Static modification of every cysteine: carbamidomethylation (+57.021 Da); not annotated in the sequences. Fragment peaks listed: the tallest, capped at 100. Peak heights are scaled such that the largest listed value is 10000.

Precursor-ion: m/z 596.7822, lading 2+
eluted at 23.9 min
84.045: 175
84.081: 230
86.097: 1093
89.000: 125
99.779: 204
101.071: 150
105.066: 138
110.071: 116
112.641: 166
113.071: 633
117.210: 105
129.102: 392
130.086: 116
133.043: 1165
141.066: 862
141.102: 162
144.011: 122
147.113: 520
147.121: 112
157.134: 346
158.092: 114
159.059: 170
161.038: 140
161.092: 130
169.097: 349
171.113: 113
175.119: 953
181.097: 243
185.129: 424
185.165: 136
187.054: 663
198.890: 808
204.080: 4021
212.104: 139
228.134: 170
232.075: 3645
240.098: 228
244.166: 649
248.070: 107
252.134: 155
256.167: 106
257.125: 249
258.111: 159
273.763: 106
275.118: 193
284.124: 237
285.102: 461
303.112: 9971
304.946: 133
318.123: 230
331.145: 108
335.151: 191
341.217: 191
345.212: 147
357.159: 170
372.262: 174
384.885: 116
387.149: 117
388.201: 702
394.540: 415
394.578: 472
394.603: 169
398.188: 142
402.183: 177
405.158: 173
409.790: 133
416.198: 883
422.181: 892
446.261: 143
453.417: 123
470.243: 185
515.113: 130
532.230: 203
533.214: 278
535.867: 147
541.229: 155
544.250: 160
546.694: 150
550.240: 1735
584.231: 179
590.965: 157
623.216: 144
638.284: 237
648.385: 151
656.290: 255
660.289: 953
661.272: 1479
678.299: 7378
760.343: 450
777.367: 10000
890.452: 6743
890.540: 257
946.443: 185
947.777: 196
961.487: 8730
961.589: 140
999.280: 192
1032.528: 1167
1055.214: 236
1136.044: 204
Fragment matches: y1 at 175.119 | y2 at 335.151 | y3 at 422.181 | y4 at 550.240 | y5 at 678.299 | y6 at 777.367 | y7 at 890.452 | y8 at 961.487 | y9 at 1032.528 | b2 at 232.075 | b3 at 303.112 | b4 at 416.198 | y1-NH3 at 158.092 | y2-NH3 at 318.123 | y3-NH3 at 405.158 | y4-H2O at 532.230 | y4-NH3 at 533.214 | y5-H2O at 660.289 | y5-NH3 at 661.272 | y6-NH3 at 760.343 | b3-H2O at 285.102 | b4-H2O at 398.188 | a1 at 133.043 | a2 at 204.080 | a3 at 275.118 | a4 at 388.201 | internal AL-CO at 157.134 | internal AL at 185.129 | internal VQ at 228.134 | internal SC at 248.070 | internal AAL at 256.167 | internal QQ at 257.125 | internal LVQ at 341.217 | immonium Q-NH3 at 84.045 | immonium L/I at 86.097 | immonium Q at 101.071
Peptide call: CAALVQQSCR
Chance of being right: 0.99
Molecular formula: C46H81N17O16S2; Monoisotopic mass: 1191.5489 Da; Error: +0.8 ppm; Backbone bonds with an ion: 9 of 9; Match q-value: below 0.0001; Protein's organism: Schistosoma mansoni; Order not fixed by the main ion series: none

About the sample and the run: The sample was prepared from Schistosoma mansoni. The sample: material: esophageal fragment; time: adult, 45 days after mouse infection. Protein cleavage by trypsin.